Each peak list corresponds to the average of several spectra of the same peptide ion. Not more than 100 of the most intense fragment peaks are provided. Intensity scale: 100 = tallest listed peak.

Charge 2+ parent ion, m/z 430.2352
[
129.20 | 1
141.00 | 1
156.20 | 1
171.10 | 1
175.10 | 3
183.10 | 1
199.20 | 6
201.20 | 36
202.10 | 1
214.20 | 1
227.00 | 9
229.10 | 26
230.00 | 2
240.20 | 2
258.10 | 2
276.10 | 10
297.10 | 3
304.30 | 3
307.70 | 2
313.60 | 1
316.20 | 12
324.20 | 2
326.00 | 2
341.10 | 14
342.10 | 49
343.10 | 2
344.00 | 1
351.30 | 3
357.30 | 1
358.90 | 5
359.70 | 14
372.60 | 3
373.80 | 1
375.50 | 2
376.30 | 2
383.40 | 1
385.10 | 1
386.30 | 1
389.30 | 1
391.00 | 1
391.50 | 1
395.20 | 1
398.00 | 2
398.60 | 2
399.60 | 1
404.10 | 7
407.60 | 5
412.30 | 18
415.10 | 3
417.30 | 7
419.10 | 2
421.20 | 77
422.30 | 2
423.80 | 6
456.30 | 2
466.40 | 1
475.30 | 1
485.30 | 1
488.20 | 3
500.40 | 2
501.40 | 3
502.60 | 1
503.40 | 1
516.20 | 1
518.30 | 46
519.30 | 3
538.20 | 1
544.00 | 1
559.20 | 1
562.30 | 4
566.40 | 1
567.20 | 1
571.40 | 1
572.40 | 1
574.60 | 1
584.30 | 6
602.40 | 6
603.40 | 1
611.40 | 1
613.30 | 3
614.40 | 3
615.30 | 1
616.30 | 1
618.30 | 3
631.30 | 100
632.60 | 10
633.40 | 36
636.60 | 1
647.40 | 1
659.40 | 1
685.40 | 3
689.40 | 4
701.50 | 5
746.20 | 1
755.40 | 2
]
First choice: DIINQTR
Posterior probability: 0.99
Mods: none
Chemical formula: C35H62N12O13
From protein: F-actin-capping protein subunit beta (acp2, Q9HGP5)
Residues the ladder does not order: D1-I2
Explained peaks: 175.10 = y1; 276.10 = y2; 404.10 = y3; 518.30 = y4; 631.30 = y5; 316.20 = y5²⁺; 229.10 = b2; 342.10 = b3; 584.30 = b5; 685.40 = b6; 613.30 = y5-H2O; 201.20 = a2; 421.20 = precursor-H2O²⁺; 519.30 = y4 iso1

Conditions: Biological source: Schizosaccharomyces pombe. Fragmented using CID. Fragment tolerance: 0.5 m/z.